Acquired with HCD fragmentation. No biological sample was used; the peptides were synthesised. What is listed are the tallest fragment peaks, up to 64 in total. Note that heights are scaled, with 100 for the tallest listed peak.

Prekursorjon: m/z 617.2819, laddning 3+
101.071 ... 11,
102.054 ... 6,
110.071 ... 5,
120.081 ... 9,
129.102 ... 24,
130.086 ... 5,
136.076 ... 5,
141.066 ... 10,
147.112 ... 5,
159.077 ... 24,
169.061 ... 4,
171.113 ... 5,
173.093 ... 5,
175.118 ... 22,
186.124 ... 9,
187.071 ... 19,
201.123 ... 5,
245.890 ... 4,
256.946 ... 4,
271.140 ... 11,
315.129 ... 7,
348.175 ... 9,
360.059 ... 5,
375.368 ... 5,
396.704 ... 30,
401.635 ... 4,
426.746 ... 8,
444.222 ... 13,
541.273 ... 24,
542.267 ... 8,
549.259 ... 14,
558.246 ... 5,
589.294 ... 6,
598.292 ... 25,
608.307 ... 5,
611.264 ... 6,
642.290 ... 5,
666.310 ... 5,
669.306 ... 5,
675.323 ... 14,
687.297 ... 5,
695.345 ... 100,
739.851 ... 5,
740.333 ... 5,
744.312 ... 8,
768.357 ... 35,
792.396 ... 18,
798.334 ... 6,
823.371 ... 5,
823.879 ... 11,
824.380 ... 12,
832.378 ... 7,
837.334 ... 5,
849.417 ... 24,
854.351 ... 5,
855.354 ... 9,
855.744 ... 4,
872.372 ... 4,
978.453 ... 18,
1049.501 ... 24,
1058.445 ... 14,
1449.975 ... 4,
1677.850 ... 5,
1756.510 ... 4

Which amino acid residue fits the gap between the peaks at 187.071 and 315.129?
Between the peaks lies a gap of 128.058, matching glutamine (Q), for which the residue mass is 128.059.

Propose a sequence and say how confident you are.
GEQGEDGKAEGPPGPPGDR
Match confidence: 99%
Other candidates: n/a

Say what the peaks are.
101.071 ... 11 [imm Q],
102.054 ... 6 [imm E],
110.071 ... 5 [?],
120.081 ... 9 [?],
129.102 ... 24 [?],
130.086 ... 5 [?],
136.076 ... 5 [?],
141.066 ... 10 [?],
147.112 ... 5 [?],
159.077 ... 24 [a2],
169.061 ... 4 [b2-H2O],
171.113 ... 5 [?],
173.093 ... 5 [?],
175.118 ... 22 [y1],
186.124 ... 9 [int. GK],
187.071 ... 19 [b2],
201.123 ... 5 [?],
245.890 ... 4 [?],
256.946 ... 4 [?],
271.140 ... 11 [y5++],
315.129 ... 7 [b3],
348.175 ... 9 [y7++],
360.059 ... 5 [?],
375.368 ... 5 [?],
396.704 ... 30 [y8++],
401.635 ... 4 [?],
426.746 ... 8 [?],
444.222 ... 13 [y4],
541.273 ... 24 [y5],
542.267 ... 8 [?],
549.259 ... 14 [?],
558.246 ... 5 [?],
589.294 ... 6 [y12++],
598.292 ... 25 [y6],
608.307 ... 5 [?],
611.264 ... 6 [?],
642.290 ... 5 [?],
666.310 ... 5 [y14-H2O++],
669.306 ... 5 [?],
675.323 ... 14 [y14++],
687.297 ... 5 [?],
695.345 ... 100 [y7],
739.851 ... 5 [y15++],
740.333 ... 5 [?],
744.312 ... 8 [?],
768.357 ... 35 [y16++],
792.396 ... 18 [y8],
798.334 ... 6 [?],
823.371 ... 5 [y17-H2O++],
823.879 ... 11 [y17-NH3++],
824.380 ... 12 [y17-NH3++ isotope],
832.378 ... 7 [y17++],
837.334 ... 5 [?],
849.417 ... 24 [y9],
854.351 ... 5 [b9-H2O],
855.354 ... 9 [b9-NH3],
855.744 ... 4 [?],
872.372 ... 4 [b9],
978.453 ... 18 [y10],
1049.501 ... 24 [y11],
1058.445 ... 14 [b11],
1449.975 ... 4 [?],
1677.850 ... 5 [?],
1756.510 ... 4 [?]

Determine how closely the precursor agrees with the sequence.
Theory gives m/z 617.2819; the error is then 0.0 ppm.

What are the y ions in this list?
y1, y4, y5, y6, y7, y8, y9, y10, y11, y12, y14, y15, y16 and y17.